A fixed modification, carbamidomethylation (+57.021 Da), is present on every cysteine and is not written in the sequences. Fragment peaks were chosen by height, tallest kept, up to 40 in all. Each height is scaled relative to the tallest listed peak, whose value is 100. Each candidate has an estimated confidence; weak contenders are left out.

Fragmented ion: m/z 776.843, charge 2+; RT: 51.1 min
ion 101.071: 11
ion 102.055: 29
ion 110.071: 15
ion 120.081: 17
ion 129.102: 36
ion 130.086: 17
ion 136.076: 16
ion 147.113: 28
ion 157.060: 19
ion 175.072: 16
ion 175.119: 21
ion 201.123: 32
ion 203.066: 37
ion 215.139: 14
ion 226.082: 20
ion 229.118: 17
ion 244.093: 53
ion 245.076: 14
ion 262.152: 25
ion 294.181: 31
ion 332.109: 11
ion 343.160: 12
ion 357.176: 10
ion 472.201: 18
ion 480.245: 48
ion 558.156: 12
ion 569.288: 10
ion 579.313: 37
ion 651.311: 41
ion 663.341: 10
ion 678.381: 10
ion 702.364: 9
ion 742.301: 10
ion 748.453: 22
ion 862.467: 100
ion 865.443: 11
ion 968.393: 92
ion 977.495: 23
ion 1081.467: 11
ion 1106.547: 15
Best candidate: DLNELPEYSDDSR (95%)
Formula: C64H97N17O28 | Monoisotopic mass: 1551.6689 Da | Matched intensity: 30% | Bonds covered: 7 of 12 | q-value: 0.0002 | Source protein: Katanin-interacting protein (KATNIP, O60303) | Organism: Homo sapiens
Matched peaks: 175.119 [y1+] | 262.152 [y2+] | 742.301 [y6+] | 968.393 [y8+] | 1081.467 [y9+] | 229.118 [b2+] | 343.160 [b3+] | 472.201 [b4+] | 201.123 [a2+] | 357.176 [int LNE] | 102.055 [immonium E] | 136.076 [immonium Y]
Probable second peptide in the scan: SDENEDPSVVGEFK [z=2] - 147.113 [y1+] | 203.066 [b2+] | 294.181 [y2+] | 332.109 [b3+] | 480.245 [y4+] | 579.313 [y5+] | 678.381 [y6+] | 862.467 [y8+] | 977.495 [y9+]

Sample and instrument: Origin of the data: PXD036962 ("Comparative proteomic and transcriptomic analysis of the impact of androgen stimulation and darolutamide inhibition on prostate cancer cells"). The material is from Homo sapiens. Peptides were produced with trypsin as the protease. The mass spectrometer used was Q Exactive Plus, with HCD as the fragmentation method.